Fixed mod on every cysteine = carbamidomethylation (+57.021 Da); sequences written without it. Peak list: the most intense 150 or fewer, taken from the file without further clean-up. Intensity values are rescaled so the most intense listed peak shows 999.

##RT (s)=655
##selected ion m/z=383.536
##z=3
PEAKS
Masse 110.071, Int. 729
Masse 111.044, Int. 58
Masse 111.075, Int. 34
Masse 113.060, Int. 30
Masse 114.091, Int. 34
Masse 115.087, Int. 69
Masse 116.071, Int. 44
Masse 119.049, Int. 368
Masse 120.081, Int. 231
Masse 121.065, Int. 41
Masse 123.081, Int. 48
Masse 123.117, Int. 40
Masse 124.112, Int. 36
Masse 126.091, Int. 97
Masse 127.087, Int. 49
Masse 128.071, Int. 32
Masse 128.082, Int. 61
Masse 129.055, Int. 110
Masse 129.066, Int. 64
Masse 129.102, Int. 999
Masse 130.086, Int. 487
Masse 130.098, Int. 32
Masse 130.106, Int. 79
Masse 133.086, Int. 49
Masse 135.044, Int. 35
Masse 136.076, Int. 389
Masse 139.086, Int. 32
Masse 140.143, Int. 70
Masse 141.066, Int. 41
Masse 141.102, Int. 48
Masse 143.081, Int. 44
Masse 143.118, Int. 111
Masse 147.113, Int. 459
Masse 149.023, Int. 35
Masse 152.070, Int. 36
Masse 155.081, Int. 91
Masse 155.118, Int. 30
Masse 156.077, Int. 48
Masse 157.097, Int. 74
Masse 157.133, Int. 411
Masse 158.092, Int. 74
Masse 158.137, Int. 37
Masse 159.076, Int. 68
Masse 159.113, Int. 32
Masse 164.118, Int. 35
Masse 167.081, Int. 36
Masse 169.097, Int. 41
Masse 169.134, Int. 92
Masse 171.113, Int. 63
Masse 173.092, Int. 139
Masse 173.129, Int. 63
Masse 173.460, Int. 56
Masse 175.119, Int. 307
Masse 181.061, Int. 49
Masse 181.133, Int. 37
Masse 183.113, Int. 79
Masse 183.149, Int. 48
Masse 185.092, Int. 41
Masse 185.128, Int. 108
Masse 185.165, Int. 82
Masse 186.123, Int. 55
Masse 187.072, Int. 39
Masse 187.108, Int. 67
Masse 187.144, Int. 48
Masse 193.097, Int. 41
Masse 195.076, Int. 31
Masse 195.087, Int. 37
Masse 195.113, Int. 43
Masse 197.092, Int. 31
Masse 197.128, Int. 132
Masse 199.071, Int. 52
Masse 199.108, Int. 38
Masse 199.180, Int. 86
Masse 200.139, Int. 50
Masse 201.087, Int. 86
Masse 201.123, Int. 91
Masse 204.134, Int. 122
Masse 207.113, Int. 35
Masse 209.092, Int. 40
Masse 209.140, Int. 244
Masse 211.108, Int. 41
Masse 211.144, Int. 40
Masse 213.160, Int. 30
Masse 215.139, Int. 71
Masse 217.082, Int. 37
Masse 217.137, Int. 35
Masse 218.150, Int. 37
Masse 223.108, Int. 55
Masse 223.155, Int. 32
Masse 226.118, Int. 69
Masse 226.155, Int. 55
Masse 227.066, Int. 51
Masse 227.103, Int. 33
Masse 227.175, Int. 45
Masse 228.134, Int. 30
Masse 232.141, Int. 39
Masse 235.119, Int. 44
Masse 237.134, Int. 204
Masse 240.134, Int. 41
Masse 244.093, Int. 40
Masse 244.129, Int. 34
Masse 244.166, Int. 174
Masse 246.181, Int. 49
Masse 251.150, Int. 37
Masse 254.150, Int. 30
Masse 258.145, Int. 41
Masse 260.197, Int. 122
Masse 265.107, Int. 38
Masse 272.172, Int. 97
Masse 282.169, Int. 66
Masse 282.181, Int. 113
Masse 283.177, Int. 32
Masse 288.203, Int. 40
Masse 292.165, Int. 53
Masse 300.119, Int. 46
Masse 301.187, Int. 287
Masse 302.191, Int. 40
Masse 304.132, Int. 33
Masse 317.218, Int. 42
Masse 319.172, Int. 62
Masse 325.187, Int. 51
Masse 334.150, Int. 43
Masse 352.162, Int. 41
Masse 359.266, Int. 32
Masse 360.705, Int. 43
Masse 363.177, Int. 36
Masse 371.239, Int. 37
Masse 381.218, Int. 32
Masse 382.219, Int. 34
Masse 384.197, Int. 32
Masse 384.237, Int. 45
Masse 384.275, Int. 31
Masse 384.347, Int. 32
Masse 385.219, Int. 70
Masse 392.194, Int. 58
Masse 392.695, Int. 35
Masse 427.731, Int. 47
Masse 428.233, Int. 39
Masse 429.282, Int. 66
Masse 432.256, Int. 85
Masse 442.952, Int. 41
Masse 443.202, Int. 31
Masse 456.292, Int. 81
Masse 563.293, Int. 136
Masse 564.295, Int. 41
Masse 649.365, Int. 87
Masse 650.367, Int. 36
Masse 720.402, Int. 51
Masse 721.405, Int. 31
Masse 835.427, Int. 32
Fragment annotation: y1-H2O at 129.102, y1-NH3 at 130.086, y1-H2O isotope at 130.106, imm Y at 136.076, y1 at 147.113, a2 at 157.133, a2 isotope at 158.137, b2 at 185.128, y2-H2O at 186.123, y2-NH3 at 187.108, y2 at 204.134, int. DAG at 244.093, y3-H2O at 283.177, y3 at 301.187, y3 isotope at 302.191, y6^2+ at 325.187, y7^2+ at 360.705, y4 at 429.282, y6 at 649.365, y6 isotope at 650.367, y7 at 720.402, y7 isotope at 721.405, y8 at 835.427
Interpretation: AIEDAGYKPGK
Match confidence: almost certain, 99%
Calculated monoisotopic mass: 1147.5873 Da
Matched intensity: 32%
Bond coverage: 8 of 10
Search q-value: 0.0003
Precursor neutral mass: 1147.586 Da
Residues the ladder does not order: A1-I2, G6-Y7

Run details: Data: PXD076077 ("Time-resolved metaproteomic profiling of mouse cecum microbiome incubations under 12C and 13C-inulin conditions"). The digestion used trypsin. For these measurements the instrument was Orbitrap Fusion and fragmentation was done by HCD.